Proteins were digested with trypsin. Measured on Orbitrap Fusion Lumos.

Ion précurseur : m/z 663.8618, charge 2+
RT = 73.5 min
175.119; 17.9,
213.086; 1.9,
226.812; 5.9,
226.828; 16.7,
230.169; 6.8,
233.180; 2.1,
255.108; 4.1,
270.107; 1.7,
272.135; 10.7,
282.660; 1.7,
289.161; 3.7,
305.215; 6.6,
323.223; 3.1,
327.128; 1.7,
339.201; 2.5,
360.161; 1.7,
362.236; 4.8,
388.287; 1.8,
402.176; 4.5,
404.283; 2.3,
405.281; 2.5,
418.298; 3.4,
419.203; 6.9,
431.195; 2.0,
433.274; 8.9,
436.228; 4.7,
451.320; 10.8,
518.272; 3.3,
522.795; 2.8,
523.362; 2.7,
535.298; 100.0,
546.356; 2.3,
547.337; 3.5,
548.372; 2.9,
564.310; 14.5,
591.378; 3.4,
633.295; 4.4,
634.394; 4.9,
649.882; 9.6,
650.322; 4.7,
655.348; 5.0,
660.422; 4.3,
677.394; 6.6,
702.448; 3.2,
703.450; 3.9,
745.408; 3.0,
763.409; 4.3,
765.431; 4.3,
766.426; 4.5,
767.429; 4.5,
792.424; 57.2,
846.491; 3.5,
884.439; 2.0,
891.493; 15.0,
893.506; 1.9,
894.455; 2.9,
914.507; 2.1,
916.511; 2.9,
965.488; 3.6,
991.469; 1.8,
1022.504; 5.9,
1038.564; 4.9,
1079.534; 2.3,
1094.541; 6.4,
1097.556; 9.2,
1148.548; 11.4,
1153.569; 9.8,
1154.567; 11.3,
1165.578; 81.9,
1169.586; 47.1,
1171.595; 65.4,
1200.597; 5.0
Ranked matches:
* [+304.2071]-GAMLDVFNR, 99%
Precursor mass error: +0.3 ppm
Intensity explained: 43%
Bond coverage: 8 of 8
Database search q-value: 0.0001
Measured neutral mass: 1325.709 Da
Ions assigned: 175.119 [y1], 272.135 [y2-NH3], 289.161 [y2], 305.215 [whole tag], 360.161 [internal MLD], 362.236 [b1], 405.281 [a2], 419.203 [y3-NH3], 431.195 [internal AMLD], 433.274 [b2], 436.228 [y3], 518.272 [y4-NH3], 535.298 [y4], 564.310 [b3], 633.295 [y5-NH3], 650.322 [y5], 655.348 [precursor-NH3(2+)], 677.394 [b4], 745.408 [y6-H2O], 763.409 [y6], 792.424 [b5], 891.493 [b6], 894.455 [y7], 965.488 [y8], 1038.564 [b7]